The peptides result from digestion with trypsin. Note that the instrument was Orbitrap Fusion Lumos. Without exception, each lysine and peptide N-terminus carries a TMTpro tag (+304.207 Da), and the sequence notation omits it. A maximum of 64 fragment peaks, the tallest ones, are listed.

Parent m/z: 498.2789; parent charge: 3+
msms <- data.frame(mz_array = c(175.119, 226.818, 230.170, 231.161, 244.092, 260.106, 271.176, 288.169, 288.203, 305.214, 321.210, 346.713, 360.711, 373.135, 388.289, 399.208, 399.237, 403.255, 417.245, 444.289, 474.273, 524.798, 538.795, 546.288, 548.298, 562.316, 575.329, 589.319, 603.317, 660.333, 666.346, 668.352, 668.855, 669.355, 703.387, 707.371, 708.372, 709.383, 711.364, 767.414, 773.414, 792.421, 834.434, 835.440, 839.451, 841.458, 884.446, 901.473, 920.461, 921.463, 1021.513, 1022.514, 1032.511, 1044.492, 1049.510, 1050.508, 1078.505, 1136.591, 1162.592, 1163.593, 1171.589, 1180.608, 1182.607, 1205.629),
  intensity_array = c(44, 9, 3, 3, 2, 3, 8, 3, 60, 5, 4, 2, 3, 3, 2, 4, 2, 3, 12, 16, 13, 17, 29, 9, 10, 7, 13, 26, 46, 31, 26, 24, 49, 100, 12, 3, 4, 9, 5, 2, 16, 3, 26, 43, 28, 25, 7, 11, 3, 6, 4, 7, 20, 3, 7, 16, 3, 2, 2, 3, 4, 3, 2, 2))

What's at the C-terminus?
That is arginine (R).

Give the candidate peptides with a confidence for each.
RMQLNEELR (prob. 0.99)

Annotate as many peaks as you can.
y2 = 288.20, b7²⁺ = 603.32, y1 = 175.12, y5 = 660.33, b6²⁺ = 538.80, y8 = 1032.51, y6 = 773.41, b2-NH3 = 575.33, b5²⁺ = 474.27, y3 = 417.25, b3-NH3 = 703.39, y7 = 901.47, y4 = 546.29, y2-NH3 = 271.18, y7-NH3 = 884.45, intact tag = 305.21, b1²⁺ = 231.16, b2-NH3²⁺ = 288.17, b3²⁺ = 360.71, internal NEE = 373.14, b7 = 1205.63, y3-H2O = 399.24

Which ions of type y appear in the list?
y1, y2, y3, y4, y5, y6, y7 and y8.

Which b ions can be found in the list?
b1, b3, b5, b6 and b7.